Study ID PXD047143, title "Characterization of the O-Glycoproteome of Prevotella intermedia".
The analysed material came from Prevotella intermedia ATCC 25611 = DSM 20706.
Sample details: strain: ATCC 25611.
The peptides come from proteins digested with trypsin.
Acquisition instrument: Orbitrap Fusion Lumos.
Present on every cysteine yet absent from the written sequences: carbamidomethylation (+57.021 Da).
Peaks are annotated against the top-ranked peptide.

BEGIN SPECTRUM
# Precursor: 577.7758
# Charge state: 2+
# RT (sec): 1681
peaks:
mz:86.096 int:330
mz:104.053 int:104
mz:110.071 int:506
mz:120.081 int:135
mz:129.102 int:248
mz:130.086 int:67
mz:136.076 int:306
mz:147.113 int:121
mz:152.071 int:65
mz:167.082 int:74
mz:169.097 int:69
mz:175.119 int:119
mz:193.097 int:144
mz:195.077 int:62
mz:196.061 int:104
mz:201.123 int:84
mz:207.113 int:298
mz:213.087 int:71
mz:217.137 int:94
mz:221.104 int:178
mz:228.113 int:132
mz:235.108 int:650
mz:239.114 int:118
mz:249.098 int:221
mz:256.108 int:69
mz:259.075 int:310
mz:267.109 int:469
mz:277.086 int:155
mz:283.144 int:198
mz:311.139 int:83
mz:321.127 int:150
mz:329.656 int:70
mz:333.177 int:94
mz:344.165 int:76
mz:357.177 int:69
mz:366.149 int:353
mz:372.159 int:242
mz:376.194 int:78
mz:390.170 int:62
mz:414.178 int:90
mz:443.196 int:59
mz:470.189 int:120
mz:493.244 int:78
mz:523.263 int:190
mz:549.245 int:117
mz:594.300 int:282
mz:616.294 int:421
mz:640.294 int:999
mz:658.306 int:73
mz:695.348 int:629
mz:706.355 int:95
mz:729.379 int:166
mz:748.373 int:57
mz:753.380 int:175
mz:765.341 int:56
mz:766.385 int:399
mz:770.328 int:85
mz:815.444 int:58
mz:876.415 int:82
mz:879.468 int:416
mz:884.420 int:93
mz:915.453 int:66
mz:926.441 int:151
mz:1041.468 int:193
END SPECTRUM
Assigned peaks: y1 = 147.113, y4 = 493.244, y6 = 706.355, y8 = 926.441, y9 = 1041.468, y1-H2O = 129.102, y1-NH3 = 130.086, a2 = 201.123, imm(L/I) = 86.096, imm(M) = 104.053, imm(Y) = 136.076
ID: IDGYNVQMSK
Probability correct: 75%
Precursor neutral mass: 1153.537 Da